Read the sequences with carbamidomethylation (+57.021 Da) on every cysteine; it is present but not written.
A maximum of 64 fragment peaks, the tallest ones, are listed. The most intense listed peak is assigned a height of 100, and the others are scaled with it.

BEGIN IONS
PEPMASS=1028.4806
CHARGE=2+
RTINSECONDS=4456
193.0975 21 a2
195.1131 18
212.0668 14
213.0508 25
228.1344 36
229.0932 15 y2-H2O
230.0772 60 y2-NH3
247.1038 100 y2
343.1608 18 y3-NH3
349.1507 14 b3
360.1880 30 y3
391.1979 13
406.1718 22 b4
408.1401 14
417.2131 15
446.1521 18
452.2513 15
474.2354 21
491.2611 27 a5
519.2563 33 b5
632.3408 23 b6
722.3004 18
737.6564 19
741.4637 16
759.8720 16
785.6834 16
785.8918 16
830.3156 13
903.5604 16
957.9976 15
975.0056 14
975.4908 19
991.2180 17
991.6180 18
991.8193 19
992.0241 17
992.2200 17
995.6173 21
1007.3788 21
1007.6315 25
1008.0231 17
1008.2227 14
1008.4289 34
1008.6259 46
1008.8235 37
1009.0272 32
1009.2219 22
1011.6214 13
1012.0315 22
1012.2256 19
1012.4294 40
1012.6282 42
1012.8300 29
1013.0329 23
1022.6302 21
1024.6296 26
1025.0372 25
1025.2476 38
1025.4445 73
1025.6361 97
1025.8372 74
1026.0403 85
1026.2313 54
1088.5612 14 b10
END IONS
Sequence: GYQGLIDDLLNSDEYLNN [90%]
Elemental formula: C89H134N22O34
Calculated monoisotopic mass: 2054.9433 Da
Share of listed intensity explained: 21%
Bond coverage: 7 of 17
From protein: Phycobilisome rod-core linker polypeptide CpcG (cpcG, P73093)
Protein positions: 133-150
Species: Synechocystis sp.
Specificity: one end was not made by the enzyme
Stretches of unproven order: G1-Q3, D7-L10, N11-Y15

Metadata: The sample analysed here came from Synechocystis sp. PCC 6803 substr. GT-I. Conditions of this sample: strain: PCC 6803 substrain GT-I; material: cells; medium: BG-11; setting: turbidostat photobioreactor, artificial day-night light regime, 7% CO2. Digestion protease: trypsin. The fragmentation method was HCD, and the measurements were made on Q Exactive HF.